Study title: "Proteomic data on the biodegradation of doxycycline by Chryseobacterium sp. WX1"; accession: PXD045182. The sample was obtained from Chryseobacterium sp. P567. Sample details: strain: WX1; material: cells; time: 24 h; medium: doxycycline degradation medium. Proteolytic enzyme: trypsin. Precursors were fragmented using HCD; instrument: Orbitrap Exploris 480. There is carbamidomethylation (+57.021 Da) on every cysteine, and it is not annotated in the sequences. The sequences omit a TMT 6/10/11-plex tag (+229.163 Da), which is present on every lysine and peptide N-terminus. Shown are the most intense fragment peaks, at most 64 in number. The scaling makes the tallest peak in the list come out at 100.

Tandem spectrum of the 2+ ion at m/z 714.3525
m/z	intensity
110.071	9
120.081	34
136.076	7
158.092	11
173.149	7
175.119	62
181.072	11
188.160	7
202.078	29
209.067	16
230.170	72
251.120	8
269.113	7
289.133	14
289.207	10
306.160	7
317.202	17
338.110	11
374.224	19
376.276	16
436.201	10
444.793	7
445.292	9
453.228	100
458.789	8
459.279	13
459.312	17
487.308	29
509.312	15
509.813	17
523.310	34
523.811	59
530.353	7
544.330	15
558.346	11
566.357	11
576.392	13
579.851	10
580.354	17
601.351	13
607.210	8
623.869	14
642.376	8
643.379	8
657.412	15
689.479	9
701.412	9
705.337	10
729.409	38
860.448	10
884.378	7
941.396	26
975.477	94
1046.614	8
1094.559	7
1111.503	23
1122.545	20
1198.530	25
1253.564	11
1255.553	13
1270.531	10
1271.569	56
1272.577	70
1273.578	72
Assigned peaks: 175.119 = y1 +R; 306.160 = y2 +M; 453.228 = y3 +F; 884.378 = y7; 941.396 = y8 +G; 1111.503 = y10 +GI; 317.202 = b1 +S; 374.224 = b2 +G; 487.308 = b3 +I; 544.330 = b4 +G; 601.351 = b5 +G; 729.409 = b6 +Q; 860.448 = b7 +M; 975.477 = b8 +D; 1122.545 = b9 +F; 158.092 = y1-NH3; 289.133 = y2-NH3; 436.201 = y3-NH3; 289.207 = a1; 459.312 = a3; 701.412 = a6; 120.081 = F immonium; 230.170 = whole tag
Assignment: SGIGGQMDFMR [secure]
Modified residues: only the fixed ones; Monoisotopic mass: 1426.6900 Da; Bonds covered: 10 of 10; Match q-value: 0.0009; Observed mass: 1426.690 Da